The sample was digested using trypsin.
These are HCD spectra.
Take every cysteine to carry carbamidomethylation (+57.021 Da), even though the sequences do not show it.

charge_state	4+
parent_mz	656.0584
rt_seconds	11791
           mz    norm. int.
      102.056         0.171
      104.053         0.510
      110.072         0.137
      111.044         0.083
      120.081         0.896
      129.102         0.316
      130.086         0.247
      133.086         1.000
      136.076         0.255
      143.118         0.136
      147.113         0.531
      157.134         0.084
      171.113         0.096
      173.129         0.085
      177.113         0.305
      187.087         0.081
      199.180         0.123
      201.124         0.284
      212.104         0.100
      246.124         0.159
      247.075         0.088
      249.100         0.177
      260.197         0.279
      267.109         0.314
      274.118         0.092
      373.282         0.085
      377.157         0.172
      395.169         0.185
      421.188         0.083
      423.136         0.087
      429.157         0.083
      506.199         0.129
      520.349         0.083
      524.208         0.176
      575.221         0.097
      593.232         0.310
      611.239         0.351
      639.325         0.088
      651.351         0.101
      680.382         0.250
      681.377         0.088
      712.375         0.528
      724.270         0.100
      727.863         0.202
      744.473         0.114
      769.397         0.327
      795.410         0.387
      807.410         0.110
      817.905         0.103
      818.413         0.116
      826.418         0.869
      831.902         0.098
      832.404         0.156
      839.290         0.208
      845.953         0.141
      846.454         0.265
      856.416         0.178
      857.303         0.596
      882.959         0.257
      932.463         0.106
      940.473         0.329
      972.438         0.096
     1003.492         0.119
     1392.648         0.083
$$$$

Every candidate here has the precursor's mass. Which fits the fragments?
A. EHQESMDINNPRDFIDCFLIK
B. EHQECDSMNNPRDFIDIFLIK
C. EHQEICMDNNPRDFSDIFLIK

A
Matching the b and y ions to the spectrum gives 17 for A, 7 for B and 7 for C.

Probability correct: 99%
Fragment ions: a1 102.056, imm. M 104.053, imm. H 110.072, imm. F 120.081, y1-18 129.102, y1-17 130.086, y1 147.113, int NP 212.104, int MD 247.075, b2-18 249.100, y2 260.197, b2 267.109, y3 373.282, b3-18 377.157, b3 395.169, int CFL 421.188, int DCF 423.136, b7^2+ 429.157, b4-18 506.199, y4 520.349, b4 524.208, b5-18 593.232, b5 611.239, y5 680.382, y11^2+ 712.375, b6-18 724.270, y12^2+ 769.397, y6 795.410, y13-17^2+ 817.905, y13-17^2+ iso1 818.413, y13^2+ 826.418, b7 857.303, y14^2+ 882.959, y15^2+ 940.473